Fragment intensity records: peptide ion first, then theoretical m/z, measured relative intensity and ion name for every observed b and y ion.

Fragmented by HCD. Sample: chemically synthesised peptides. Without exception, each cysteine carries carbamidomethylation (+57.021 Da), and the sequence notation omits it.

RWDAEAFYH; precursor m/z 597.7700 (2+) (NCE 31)
156.077|1.000 (y1)
319.140|0.230 (y2)
343.188|0.020 (b2)
365.169|0.020 (b6²⁺)
458.215|0.080 (b3)
466.208|0.020 (y3)
529.252|0.020 (b4)
537.246|0.030 (y4)
658.294|0.090 (b5)
729.331|0.200 (b6)
737.325|0.020 (y6)
876.400|0.380 (b7)
1038.432|0.020 (y8)
1039.463|0.400 (b8)

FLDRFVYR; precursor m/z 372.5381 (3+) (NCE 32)
175.119|0.360 (y1)
338.182|0.150 (y2)
370.714|0.540 (y5²⁺)
428.227|0.520 (y6²⁺)
437.251|0.130 (y3)
484.769|1.000 (y7²⁺)
532.288|0.070 (b4)
584.319|0.280 (y4)

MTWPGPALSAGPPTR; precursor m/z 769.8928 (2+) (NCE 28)
233.095|0.030 (b2)
419.175|0.030 (b3)
470.272|0.050 (y4)
483.772|0.100 (y10²⁺)
512.283|0.030 (y11²⁺)
527.294|0.070 (y5)
560.809|1.000 (y12²⁺)
573.249|0.010 (b5)
598.331|0.050 (y6)
653.849|0.370 (y13²⁺)
685.363|0.130 (y7)
798.447|0.060 (y8)
869.484|0.020 (y9)
966.537|0.120 (y10)
1023.558|0.130 (y11)
1120.611|0.630 (y12)
1306.690|0.020 (y13)

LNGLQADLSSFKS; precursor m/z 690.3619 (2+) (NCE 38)
106.050|0.050 (y1)
228.134|0.540 (b2)
234.145|0.400 (y2)
285.156|1.000 (b3)
381.213|0.190 (y3)
398.240|0.040 (b4)
468.245|0.160 (y4)
555.277|0.230 (y5)
668.361|0.160 (y6)
783.388|0.120 (y7)
854.425|0.250 (y8)
982.484|0.150 (y9)
1095.568|0.040 (y10)
1152.589|0.100 (y11)
1266.632|0.030 (y12)